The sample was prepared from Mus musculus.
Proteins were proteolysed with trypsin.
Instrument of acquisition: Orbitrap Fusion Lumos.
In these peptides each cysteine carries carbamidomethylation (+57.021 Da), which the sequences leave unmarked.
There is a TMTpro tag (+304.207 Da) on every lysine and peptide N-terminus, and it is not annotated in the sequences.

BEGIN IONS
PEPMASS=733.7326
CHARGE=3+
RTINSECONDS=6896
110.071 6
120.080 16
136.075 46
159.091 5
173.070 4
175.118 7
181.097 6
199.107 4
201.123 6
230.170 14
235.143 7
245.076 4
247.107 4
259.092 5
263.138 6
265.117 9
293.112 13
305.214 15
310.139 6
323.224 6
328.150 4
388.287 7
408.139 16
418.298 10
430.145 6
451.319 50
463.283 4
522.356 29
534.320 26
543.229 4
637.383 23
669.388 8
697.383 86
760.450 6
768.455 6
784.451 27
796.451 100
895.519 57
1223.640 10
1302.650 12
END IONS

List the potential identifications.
{"GTAYVVYEDIFDAK": "confident"}

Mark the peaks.
120.080 -> imm F, 136.075 -> imm Y, 235.143 -> int(YV-CO), 245.076 -> int(ED), 263.138 -> int(YV), 265.117 -> int(YE-CO), 293.112 -> int(YE), 305.214 -> tag ion, 408.139 -> int(YED), 451.319 -> y1, 463.283 -> b2, 522.356 -> y2, 534.320 -> b3, 637.383 -> y3, 669.388 -> a4, 697.383 -> b4, 768.455 -> a5, 784.451 -> y4, 796.451 -> b5, 895.519 -> b6, 1302.650 -> b9

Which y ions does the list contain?
y1, y2, y3 and y4.